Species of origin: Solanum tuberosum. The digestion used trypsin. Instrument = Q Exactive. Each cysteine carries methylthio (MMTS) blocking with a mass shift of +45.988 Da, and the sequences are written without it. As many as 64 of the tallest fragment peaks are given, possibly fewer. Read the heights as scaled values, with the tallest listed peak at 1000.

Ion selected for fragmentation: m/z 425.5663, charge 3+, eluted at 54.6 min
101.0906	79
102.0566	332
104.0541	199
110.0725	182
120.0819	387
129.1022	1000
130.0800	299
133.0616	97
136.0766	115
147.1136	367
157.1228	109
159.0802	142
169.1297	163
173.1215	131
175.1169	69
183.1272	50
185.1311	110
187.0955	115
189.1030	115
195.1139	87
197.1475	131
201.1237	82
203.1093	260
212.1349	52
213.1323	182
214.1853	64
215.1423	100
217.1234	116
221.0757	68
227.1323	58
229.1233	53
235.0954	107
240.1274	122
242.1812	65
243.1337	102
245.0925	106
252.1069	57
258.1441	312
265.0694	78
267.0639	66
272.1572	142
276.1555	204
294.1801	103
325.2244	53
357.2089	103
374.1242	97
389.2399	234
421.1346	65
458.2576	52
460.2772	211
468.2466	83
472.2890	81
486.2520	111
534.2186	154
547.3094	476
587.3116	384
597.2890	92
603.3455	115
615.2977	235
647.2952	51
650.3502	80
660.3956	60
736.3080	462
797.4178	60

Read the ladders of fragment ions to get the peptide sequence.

In neutral form, the 3+ precursor at m/z 425.5663 has a mass of 1273.677 Da.

From the C-terminus, the y series, with water plus one proton (19.018) as its origin:
y1 147.1136: +128.0958 = K
y2 276.1555: +129.0419 = E
y3 389.2399: +113.0844 = L/I
y4 460.2772: +71.0373 = A
y5 547.3094: +87.0322 = S
y6 660.3956: +113.0862 = L/I
From the end of the y ladder to the whole peptide (MH+): 614.29 = an open gap

b series, N-terminal end first, starting from the mass of a proton (1.007):
b ion 357.2089: +356.2016 = an open gap
b ion 486.2520: +129.0431 = E
b ion 615.2977: +129.0457 = E

Partial sequence: (356.2016 Da)EELSALEK. L = Leu or Ile.

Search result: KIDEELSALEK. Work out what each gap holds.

KID accounts for the 356.2016 gap (calc. 356.206).
Total: 1273.677 Da calculated, 1273.677 Da from the precursor.

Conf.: 99%
Matched peaks:
E immonium 102.0566
y_1-H2O 129.1022
y_1 147.1136
y_2-H2O 258.1441
y_2 276.1555
b_3 357.2089
y_3 389.2399
y_4 460.2772
b_4-H2O 468.2466
b_4 486.2520
y_5 547.3094
b_5-H2O 597.2890
b_5 615.2977
y_6 660.3956